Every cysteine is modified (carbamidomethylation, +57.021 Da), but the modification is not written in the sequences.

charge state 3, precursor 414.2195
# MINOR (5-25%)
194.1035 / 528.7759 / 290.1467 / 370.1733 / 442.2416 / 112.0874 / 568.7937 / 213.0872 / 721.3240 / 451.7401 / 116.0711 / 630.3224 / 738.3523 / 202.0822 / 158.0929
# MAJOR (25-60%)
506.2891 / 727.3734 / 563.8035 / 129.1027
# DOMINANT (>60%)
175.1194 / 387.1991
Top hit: DNKRPSGVPDR
P(correct): 0.98
Modified residues: none | Calculated monoisotopic mass: 1239.6320 Da | Error: +3.8 ppm | Bond coverage: 7 of 10 | Source protein: Immmunoglobulin lambda light chain variable region (IGL, A0A0A1E998) | Precursor neutral mass: 1239.637 Da
Fragment ions: {"imm. R-NH3": 112.0874, "y1-NH3": 158.0929, "y1": 175.1194, "y3 2+": 194.1035, "a2": 202.0822, "int(PD)": 213.0872, "y2": 290.1467, "y3-NH3": 370.1733, "y3": 387.1991, "y8 2+": 442.2416, "y9 2+": 506.2891, "y6": 630.3224, "y7": 727.3734, "b7-NH3": 738.3523}

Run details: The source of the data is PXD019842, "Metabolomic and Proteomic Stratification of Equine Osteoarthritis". Taxonomy: Equus caballus. The sample: material: synovial fluid; extract: native (no depletion). Digestion was done with trypsin. The instrument was Q Exactive.